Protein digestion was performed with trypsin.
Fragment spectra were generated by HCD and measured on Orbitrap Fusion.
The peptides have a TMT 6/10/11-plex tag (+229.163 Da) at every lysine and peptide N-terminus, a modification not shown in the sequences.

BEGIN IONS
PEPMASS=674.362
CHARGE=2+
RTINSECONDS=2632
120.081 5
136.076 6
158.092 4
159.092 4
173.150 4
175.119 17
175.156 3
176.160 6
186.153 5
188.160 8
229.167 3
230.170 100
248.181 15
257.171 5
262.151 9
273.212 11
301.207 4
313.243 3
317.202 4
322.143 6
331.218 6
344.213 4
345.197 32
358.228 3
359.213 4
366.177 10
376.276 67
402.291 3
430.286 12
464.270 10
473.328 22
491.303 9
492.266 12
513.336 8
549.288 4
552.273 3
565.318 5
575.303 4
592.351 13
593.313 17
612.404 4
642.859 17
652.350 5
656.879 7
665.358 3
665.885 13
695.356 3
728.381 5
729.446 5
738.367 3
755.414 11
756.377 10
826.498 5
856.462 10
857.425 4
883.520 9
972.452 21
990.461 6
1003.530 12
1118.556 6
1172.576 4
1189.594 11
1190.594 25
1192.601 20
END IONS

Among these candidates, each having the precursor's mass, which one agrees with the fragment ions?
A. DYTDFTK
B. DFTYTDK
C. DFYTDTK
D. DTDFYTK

B, sequence DFTYTDK. b and y ions that find a matching peak: 4 for A, 12 for B, 8 for C and 4 for D.

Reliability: very high
Identified fragments: intact tag at 230.17; y1 at 376.28; b1 at 345.20; b6 at 972.45; b3 at 593.31; y3 at 592.35; b2 at 492.27; y6 at 1003.53; y4 at 755.41; y5 at 856.46; b4 at 756.38; a2 at 464.27; y2 at 491.30; Imm-Y at 136.08; a4 at 728.38; a3 at 565.32; Imm-F at 120.08; a1 at 317.20; b5 at 857.43; b3-H2O at 575.30; p-H2O^2 at 665.36; b4-H2O at 738.37